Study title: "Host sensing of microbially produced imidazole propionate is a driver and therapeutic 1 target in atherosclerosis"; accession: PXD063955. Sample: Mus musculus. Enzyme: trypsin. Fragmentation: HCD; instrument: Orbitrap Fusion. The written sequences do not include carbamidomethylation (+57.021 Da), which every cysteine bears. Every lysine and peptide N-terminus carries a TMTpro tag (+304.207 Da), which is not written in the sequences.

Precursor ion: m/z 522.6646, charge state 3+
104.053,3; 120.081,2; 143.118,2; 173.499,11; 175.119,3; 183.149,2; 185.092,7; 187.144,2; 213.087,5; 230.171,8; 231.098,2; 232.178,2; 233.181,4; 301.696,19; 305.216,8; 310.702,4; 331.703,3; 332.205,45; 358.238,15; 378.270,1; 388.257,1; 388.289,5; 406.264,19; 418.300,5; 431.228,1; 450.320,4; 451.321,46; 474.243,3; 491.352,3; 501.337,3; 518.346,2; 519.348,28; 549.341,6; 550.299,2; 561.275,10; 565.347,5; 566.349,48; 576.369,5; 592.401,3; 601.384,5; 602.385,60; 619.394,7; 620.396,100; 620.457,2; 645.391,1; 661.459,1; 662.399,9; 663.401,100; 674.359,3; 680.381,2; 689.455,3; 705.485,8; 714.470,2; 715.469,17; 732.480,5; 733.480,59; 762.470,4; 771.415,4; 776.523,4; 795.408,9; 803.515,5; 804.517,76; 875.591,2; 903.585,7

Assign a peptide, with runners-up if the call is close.
TITIAVPDK
Match confidence: near certain
Competing matches: -

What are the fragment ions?
int(PD-CO) at 185.092, int(PD) at 213.087, whole tag at 305.216, y3^2 at 332.205, a1 at 378.270, b1 at 406.264, y1 at 451.321, a2 at 491.352, b2-H2O at 501.337, b2 at 519.348, y2 at 566.349, a3 at 592.401, b3-H2O at 602.385, b3 at 620.396, y3-H2O at 645.391, y3 at 663.401, a4 at 705.485, b4-H2O at 715.469, b4 at 733.480, y4 at 762.470, a5 at 776.523, b5 at 804.517, a6 at 875.591, b6 at 903.585

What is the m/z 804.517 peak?
Peak at m/z 804.517, assigned b5: the first 5 residues (TITIA), charge 1+.